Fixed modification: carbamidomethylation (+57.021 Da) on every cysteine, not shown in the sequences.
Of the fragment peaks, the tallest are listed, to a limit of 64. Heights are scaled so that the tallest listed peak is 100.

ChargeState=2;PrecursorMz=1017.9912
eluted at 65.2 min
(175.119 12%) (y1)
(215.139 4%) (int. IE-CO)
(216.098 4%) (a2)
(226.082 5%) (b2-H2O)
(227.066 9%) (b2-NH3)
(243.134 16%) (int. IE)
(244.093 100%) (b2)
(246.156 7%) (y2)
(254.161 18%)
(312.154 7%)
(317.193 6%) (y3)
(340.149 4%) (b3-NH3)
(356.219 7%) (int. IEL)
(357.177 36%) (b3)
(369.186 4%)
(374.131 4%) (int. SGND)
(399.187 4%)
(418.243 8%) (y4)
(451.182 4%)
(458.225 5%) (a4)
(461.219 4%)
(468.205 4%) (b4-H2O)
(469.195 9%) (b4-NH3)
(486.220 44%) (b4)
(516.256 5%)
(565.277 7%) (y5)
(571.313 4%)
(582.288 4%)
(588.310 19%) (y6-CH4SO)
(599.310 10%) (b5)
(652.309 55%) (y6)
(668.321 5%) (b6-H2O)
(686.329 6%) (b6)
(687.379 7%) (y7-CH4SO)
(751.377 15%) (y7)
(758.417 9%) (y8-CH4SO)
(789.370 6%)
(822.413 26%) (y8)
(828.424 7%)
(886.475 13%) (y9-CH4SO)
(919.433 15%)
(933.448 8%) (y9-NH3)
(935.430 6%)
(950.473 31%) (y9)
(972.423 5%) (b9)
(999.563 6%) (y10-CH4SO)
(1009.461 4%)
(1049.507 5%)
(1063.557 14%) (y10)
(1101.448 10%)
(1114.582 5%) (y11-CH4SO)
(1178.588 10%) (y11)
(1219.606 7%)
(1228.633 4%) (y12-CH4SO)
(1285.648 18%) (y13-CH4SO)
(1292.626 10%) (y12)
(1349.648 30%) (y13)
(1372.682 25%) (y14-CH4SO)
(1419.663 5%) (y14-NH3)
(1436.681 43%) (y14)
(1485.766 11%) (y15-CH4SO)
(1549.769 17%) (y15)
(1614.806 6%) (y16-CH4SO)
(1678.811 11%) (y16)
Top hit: DQIELSGNDIQAVSM[+15.9949]TAAR
Estimated confidence: very high
Mods: oxidation on M15 | Elemental formula: C82H139N25O33S | Calculated monoisotopic mass: 2033.9688 Da | Precursor error: -0.5 ppm | Share of listed intensity explained: 86% | Backbone bonds with an ion: 17 of 18 | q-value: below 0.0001 | Protein: Large ribosomal subunit protein uL6 alpha-beta domain-containing protein (Esi_0010_0136, D8LC26) | Residues: 138-156 | Protein's organism: Ectocarpus siliculosus | Order not fixed by the main ion series: D1-Q2

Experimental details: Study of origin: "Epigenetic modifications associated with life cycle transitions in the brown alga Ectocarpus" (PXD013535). organism=Ectocarpus siliculosus. Sample conditions: strain: Ec32; material: histones from isolated nuclei; extract: acid-extracted histones, SDS-PAGE gel band, protease digest. Proteolysis was carried out with trypsin. Precursors were fragmented using HCD; instrument: Q Exactive HF-X.